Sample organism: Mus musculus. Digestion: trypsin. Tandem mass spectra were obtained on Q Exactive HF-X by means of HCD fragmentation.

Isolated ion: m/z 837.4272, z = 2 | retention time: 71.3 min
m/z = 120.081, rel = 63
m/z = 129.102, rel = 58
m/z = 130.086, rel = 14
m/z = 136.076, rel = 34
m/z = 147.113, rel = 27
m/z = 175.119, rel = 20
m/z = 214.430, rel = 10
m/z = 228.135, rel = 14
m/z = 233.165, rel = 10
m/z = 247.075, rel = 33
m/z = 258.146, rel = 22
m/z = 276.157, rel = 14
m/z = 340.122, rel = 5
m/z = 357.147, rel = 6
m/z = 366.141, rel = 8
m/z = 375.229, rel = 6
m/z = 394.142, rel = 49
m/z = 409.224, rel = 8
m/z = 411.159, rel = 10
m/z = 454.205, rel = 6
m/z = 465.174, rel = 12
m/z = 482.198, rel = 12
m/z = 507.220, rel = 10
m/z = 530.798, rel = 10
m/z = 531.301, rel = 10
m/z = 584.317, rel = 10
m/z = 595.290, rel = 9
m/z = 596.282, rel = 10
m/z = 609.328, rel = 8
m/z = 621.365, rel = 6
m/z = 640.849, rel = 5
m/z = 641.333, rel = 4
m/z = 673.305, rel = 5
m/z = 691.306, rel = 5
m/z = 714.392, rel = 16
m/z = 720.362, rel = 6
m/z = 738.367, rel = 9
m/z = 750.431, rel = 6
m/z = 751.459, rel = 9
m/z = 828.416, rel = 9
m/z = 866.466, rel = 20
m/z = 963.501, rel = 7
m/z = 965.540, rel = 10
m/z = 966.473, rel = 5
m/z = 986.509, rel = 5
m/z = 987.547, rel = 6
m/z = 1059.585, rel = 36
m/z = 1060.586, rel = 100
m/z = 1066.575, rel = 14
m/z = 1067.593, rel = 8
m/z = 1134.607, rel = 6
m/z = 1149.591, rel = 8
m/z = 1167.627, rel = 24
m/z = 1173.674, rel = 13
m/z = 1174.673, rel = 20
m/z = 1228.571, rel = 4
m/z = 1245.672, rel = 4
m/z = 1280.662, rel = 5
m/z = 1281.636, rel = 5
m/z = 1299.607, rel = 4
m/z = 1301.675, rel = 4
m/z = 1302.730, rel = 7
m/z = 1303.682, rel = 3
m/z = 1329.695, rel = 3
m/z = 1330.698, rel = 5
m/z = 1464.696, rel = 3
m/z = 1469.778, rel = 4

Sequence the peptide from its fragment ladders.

The 2+ precursor at m/z 837.4272 corresponds to a neutral mass of 1672.840 Da.

We read the y series from the C-terminus, starting from water plus a proton (19.018):
y1 147.113: +128.095 = K
y2 276.157: +129.044 = E
y3 375.229: +99.072 = V
y5 609.328: +234.099 = possibly A + Y, or F + S, or H + P (order not shown)
y6 738.367: +129.039 = E
y7 866.466: +128.099 = K
y8 965.540: +99.074 = V
y9 1066.575: +101.035 = T
y10 1167.627: +101.052 = T
MH+ minus the last y ion: 506.22 = a gap that this step does not resolve

b series read N-terminus first; origin at a proton (1.007):
b2 247.075: +246.068 = possibly D + M (order not shown)
b3 394.142: +147.067 = F
b4 507.220: +113.078 = L/I
b ion 1228.571: +721.351 = a gap that this step does not resolve
b ion 1299.607: +71.036 = A
What is left from the last b ion to MH+ less water: 356.23 = a gap that this step does not resolve

b 1228.571 plus y 609.328 differs from the neutral mass plus two protons by 163.04 = Y

That gives {246.068}FLTTVKEYAVEK; these steps do not settle the rest. Any L could be I.

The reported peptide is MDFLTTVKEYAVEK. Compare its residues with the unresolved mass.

Gap 246.068 -> MD (246.067)
Its calculated mass is 1672.838 Da, and the precursor gives 1672.840.

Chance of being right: 99%
What each peak is: F immonium (120.081), y1-H2O (129.102), y1-NH3 (130.086), Y immonium (136.076), y1 (147.113), b2 (247.075), y2-H2O (258.146), y2 (276.157), a3 (366.141), y3 (375.229), b3 (394.142), b4 (507.220), y10++ (584.317), y5 (609.328), y11++ (640.849), b6-H2O (691.306), y12++ (714.392), y6-H2O (720.362), y6 (738.367), precursor-H2O++ (828.416), y7 (866.466), y8 (965.540), y9 (1066.575), y10 (1167.627), b10 (1228.571), b11-H2O (1281.636), b11 (1299.607)